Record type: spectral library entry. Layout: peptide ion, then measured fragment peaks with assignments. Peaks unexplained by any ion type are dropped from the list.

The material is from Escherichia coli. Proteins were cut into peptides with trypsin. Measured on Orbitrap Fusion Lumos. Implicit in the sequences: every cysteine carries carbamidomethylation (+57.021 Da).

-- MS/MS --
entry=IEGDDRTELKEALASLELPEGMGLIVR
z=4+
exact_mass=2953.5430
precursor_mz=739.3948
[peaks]
971.535;1.00 = y9
486.271;0.63 = y9²⁺
745.439;0.44 = y7
935.974;0.29 = b17²⁺
874.482;0.25 = y8
557.377;0.25 = y5
814.911;0.19 = b15²⁺
1029.483;0.17 = b9
227.103;0.15 = internal PE
199.108;0.15 = internal PE-CO
243.134;0.14 = b2
284.124;0.11 = internal PEG
679.333;0.10 = b12²⁺
871.454;0.10 = b16²⁺
992.514;0.09 = b18²⁺
916.398;0.09 = b8
688.418;0.09 = y6
215.139;0.08 = a2
175.119;0.08 = y1
771.394;0.07 = b14²⁺
806.407;0.07 = b15-H2O²⁺ M+1
805.906;0.07 = b15-H2O²⁺
926.969;0.07 = b17-H2O²⁺
862.949;0.06 = b16-H2O²⁺ M+1
542.813;0.06 = y10²⁺
1286.623;0.06 = b11
1084.618;0.05 = y10
735.871;0.05 = b13²⁺
477.267;0.05 = y9-H2O²⁺
862.447;0.05 = b16-H2O²⁺
500.356;0.04 = y4
643.815;0.04 = b11²⁺
1157.582;0.04 = b10
Confidence in the match: 99%

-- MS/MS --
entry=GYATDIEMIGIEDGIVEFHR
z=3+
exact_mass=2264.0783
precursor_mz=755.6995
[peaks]
193.097;1.00 = a2
1271.637;0.58 = y11
221.092;0.56 = b2
857.462;0.39 = y7
1101.530;0.39 = y9
687.358;0.38 = y5
136.076;0.34 = Y immonium
972.490;0.32 = y8
459.246;0.24 = y3
358.160;0.22 = internal DIE
588.289;0.20 = y4
1384.724;0.17 = y12
636.323;0.16 = y11²⁺
288.119;0.16 = internal ATD
175.119;0.15 = y1
243.134;0.15 = internal IE
292.129;0.15 = b3
229.118;0.14 = internal DI
270.108;0.12 = internal ATD-H2O
1214.619;0.10 = y10
459.209;0.10 = internal TDIE
261.091;0.10 = internal EM
143.118;0.09 = internal IG-CO
374.175;0.08 = internal IEM
201.123;0.08 = internal DI-CO
312.177;0.08 = y2
302.153;0.07 = internal MIG
171.113;0.07 = internal IG
Confidence in the match: 99%

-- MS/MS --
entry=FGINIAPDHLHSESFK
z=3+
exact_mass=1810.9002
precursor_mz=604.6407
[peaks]
634.307;1.00 = y11²⁺
598.788;0.91 = y10²⁺
120.081;0.56 = F immonium
1196.569;0.52 = y10
228.134;0.47 = internal IN
200.139;0.37 = internal IN-CO
747.871;0.36 = y13²⁺
734.347;0.34 = y6
205.097;0.31 = b2
492.749;0.28 = y8²⁺
285.155;0.19 = internal GIN
690.849;0.18 = y12²⁺
129.102;0.17 = y1-H2O
832.924;0.17 = y15²⁺
1267.609;0.16 = y11
847.428;0.16 = y7
597.288;0.15 = y5
299.171;0.15 = internal NIA
984.488;0.14 = y8
432.224;0.14 = b4
589.784;0.14 = y10-H2O²⁺
147.113;0.14 = y1
381.213;0.13 = y3
Confidence in the match: 99%